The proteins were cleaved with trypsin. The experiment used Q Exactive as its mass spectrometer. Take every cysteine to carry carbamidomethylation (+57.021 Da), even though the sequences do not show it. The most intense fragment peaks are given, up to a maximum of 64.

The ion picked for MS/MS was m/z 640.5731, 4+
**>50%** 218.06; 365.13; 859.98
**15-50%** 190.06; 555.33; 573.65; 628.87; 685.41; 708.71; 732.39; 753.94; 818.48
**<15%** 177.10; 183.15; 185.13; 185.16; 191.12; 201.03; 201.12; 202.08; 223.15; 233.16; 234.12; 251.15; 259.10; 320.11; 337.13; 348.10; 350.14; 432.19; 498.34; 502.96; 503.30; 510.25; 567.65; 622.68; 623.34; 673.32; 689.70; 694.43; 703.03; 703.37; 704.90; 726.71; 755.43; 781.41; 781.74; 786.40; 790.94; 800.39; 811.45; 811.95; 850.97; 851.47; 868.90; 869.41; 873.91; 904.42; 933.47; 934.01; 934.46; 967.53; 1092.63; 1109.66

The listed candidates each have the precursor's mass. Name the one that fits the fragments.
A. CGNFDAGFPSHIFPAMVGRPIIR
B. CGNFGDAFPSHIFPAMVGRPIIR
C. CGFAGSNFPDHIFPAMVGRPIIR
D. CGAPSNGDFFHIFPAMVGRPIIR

C; CGFAGSNFPDHIFPAMVGRPIIR.

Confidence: near certain
Ions assigned:
y15^2	859.98
b3	365.13
b2	218.06
y13^2	753.94
y11^2	628.87
y12^2	685.41
y20^3	732.39
y10^2	555.33
y19^3	708.71
y15^3	573.65
a2	190.06
y14^2 isotope	811.95
y21^3 isotope	781.74
y16^3	622.68
y13^3 isotope	503.30
y14^2	811.45
y4	498.34
a3	337.13
y13^3	502.96
int(PDH)	350.14
y18^3	689.70
y10	1109.66
int(GSN)	259.10
y15-NH3^2	851.47
y10-NH3	1092.63
int(HI-CO)	223.15
int(SN)	202.08
y21^3	781.41
int(HI)	251.15
y6-NH3	694.43
y15-H2O^2	850.97